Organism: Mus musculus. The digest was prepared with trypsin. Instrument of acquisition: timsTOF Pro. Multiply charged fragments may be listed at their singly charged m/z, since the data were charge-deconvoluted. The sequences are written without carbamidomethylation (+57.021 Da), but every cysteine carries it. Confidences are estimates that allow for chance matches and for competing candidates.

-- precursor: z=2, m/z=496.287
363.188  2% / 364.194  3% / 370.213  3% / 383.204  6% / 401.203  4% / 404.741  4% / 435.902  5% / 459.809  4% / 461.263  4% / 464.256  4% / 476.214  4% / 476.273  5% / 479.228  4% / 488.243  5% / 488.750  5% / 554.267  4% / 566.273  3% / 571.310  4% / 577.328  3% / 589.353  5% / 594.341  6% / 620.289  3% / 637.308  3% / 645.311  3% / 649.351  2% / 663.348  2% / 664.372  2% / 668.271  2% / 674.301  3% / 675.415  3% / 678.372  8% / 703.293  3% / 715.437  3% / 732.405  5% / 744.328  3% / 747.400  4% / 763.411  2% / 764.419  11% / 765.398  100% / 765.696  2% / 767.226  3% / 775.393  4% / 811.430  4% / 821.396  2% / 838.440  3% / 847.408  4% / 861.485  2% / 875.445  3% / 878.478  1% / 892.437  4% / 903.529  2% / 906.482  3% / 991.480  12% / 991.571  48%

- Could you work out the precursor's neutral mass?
  That works out to 990.559 Da: (m/z − 1.00728) × 2.

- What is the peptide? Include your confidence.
  LISTK[hydroxyisobutyryl]TDK
Confidence in the match: 85%
Next best: something unlisted, 15%

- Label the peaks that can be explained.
  363.188,y3+
383.204,y6++
577.328,y4+
678.372,y5+
747.400,y6-H2O+
765.398,y6+
878.478,y7+
991.571,precursor+

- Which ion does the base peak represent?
  The ion y6+ accounts for m/z 765.398: the last 6 residues (STKTDK), charge 1+.

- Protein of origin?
  Kinectin (Ktn1, Q61595), residues 47 to 54.